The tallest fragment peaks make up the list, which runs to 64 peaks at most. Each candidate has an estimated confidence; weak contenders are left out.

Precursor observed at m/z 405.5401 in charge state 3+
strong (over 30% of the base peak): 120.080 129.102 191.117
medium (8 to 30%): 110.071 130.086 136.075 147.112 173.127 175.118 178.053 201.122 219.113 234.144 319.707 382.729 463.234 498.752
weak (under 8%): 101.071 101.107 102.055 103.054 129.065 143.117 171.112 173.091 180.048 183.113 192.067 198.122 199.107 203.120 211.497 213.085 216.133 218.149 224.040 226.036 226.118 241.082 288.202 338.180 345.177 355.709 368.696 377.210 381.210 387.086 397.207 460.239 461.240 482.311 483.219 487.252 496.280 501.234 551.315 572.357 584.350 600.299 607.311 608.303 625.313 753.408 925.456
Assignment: AFAGDKEVYSK [very high, 99%]
Modified residues: none
Calculated mass: 1213.5979 Da
Order not shown by the fragments: A1-F2, G4-D5
Ion assignments:
101.07,int(AG-CO)
101.11,immonium K
102.06,immonium E
120.08,immonium F
129.07,int(AG)
129.10,y1-H2O
130.09,y1-NH3
136.08,immonium Y
147.11,y1
191.12,a2
199.11,y3++
216.13,y2-H2O
219.11,b2
234.14,y2
368.70,y6-NH3++
377.21,y6++
397.21,y3
463.23,y8++
496.28,y4
498.75,y9++
607.31,y5-H2O
625.31,y5
753.41,y6
925.46,y8

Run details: The proteins had been digested by trypsin. The mass spectrometer used for acquisition was Q Exactive HF.